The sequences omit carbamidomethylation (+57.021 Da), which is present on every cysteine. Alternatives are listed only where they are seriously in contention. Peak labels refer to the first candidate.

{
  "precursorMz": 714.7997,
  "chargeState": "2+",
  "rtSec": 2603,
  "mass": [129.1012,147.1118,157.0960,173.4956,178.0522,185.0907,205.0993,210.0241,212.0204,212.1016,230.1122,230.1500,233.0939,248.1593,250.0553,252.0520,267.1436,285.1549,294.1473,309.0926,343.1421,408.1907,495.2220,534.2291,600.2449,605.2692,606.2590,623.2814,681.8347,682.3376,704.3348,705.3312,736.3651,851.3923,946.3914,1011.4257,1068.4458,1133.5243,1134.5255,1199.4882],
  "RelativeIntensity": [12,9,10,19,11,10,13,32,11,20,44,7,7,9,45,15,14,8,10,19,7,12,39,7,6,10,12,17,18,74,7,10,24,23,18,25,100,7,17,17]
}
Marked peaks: {"y(1)-18": 129.1012, "y(1)": 147.1118, "TM-28 internal": 205.0993, "b(3)-18": 212.1016, "b(3)": 230.1122, "y(2)-18": 230.1500, "TM internal": 233.0939, "y(2)": 248.1593, "b(4)-18": 343.1421, "y(3)": 408.1907, "y(4)": 495.2220, "y(10)^2": 600.2449, "y(5)-18": 605.2692, "y(5)-17": 606.2590, "y(5)": 623.2814, "y(6)": 736.3651, "y(7)": 851.3923, "y(8)": 1011.4257, "y(9)": 1068.4458, "y(10)": 1199.4882}
Possible identities:
1) GATMGCDLQSCTK (confidence 99%)
PTMs: only the fixed ones
Theoretical neutral mass: 1427.5843 Da
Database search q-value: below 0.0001
Protein match: PHD finger protein 11-like (Phf11b, B4XVQ1)
Position in protein: 100-112
Organism: Mus musculus

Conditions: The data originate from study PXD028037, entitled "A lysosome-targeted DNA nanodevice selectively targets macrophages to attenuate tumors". Organism(s): Mus musculus. Proteins were cut into peptides with trypsin. The instrument in this experiment was Orbitrap Fusion Lumos; ions were fragmented by HCD.